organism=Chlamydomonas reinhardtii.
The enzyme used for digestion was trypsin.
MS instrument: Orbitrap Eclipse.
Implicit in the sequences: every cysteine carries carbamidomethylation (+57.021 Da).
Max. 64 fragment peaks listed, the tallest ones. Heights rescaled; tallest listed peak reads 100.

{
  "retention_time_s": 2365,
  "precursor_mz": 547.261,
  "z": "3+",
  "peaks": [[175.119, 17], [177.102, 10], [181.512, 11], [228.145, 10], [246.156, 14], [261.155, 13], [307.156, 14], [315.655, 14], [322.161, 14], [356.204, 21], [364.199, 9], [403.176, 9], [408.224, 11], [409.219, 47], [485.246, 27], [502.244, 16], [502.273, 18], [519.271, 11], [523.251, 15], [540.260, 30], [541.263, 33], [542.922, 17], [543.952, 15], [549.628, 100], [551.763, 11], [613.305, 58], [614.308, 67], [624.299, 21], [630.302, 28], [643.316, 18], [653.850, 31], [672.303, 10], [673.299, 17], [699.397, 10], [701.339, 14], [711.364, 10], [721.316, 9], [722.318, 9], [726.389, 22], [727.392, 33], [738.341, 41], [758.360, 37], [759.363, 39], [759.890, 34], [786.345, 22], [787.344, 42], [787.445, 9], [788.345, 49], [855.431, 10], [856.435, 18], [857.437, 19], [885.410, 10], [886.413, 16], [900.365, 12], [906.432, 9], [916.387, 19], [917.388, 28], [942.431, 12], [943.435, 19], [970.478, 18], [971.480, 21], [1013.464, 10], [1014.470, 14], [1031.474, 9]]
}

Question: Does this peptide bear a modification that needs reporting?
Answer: No, none.

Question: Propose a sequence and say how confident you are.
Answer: RAQEQLENMMYAR (confidence 0.99)

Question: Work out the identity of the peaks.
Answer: y1 175.119 | b2 228.145 | y2 246.156 | b5^2 307.156 | b3 356.204 | y3 409.219 | b4 485.246 | y4 540.260 | b5 613.305 | b6 726.389 | b7 855.431
Likely co-fragmented peptide: MRDVQAGFNTDFNK/3 at m/z 548.26, with y2 261.155 | b3 403.176 | y3 408.224 | b4 502.244 | y4 523.251 | y5 624.299 | b5 630.302 | b6 701.339 | y6 738.341 | b7 758.360 | y7 885.410 | y8 942.431 | y9 1013.464